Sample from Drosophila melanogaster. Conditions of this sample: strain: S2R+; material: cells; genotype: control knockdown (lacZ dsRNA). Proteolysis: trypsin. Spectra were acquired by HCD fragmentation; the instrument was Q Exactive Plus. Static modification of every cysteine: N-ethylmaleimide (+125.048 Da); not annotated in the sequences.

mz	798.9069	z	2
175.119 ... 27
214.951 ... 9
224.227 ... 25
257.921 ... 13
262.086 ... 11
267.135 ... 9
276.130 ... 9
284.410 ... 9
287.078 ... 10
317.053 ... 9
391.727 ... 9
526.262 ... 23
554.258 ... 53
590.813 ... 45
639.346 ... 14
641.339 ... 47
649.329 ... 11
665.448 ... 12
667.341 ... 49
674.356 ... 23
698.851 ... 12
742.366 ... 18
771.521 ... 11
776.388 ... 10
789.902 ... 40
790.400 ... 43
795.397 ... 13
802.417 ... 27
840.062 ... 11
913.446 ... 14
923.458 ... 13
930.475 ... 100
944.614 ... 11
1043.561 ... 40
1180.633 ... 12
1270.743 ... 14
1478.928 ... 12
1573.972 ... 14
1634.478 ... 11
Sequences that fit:
1. LSDTHIQQAQAQTR, confident
PTMs: none; Chemical formula: C65H109N23O24; Explained intensity: 73%; Bond coverage: 9 of 13; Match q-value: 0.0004
Fragment assignments: 175.119 = y1, 674.356 = y6, 802.417 = y7, 930.475 = y8, 1043.561 = y9, 590.813 = y10++, 641.339 = y11++, 698.851 = y12++, 742.366 = y13++, 554.258 = b5, 667.341 = b6, 795.397 = b7, 923.458 = b8, 913.446 = y8-NH3, 649.329 = b6-H2O, 526.262 = a5, 639.346 = a6, 789.902 = precursor-H2O++, 790.400 = precursor-NH3++